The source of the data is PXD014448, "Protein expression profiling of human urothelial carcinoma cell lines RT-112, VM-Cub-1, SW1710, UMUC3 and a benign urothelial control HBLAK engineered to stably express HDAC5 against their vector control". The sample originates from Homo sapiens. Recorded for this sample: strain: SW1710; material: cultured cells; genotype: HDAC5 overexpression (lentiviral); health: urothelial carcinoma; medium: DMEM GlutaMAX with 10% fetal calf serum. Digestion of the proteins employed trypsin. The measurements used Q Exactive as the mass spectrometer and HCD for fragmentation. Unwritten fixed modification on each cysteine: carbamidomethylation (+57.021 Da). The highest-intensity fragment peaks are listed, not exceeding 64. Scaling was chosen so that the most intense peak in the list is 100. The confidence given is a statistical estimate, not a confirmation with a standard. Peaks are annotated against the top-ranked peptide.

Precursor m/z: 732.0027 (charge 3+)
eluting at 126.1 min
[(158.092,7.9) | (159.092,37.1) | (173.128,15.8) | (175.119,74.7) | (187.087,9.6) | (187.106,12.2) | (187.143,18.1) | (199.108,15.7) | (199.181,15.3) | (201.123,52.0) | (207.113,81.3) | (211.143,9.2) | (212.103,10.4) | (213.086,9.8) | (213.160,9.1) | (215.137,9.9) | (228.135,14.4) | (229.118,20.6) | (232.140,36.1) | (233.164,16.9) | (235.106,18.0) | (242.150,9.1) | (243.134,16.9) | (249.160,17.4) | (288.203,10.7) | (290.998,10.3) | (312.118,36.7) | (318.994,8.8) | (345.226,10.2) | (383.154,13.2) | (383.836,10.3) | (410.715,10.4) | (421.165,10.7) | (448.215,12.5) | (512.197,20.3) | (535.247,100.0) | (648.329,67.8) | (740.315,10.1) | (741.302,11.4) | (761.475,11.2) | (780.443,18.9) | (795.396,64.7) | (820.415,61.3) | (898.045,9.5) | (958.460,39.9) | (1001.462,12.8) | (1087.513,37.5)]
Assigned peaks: 175.119 -> y1 +R, 232.140 -> y2 +G, 448.215 -> y4 +SE, 535.247 -> y5 +S, 648.329 -> y6 +I, 795.396 -> y7 +F, 958.460 -> y8 +Y, 1087.513 -> y9 +E, 235.106 -> b2 +SF, 421.165 -> b4 +DA, 158.092 -> y1-NH3, 207.113 -> a2, 173.128 -> IS-CO internal, 201.123 -> IS internal, 213.160 -> LV internal, 229.118 -> VE internal, 159.092 -> imm. W
Peptide call: SFDACQWLVEYFISSEGR
Estimated probability: 0.99
Could also be: none
PTMs: only the fixed ones
Elemental formula: C99H140N24O31S
Monoisotopic mass: 2192.9837 Da
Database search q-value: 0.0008
Observed mass: 2192.986 Da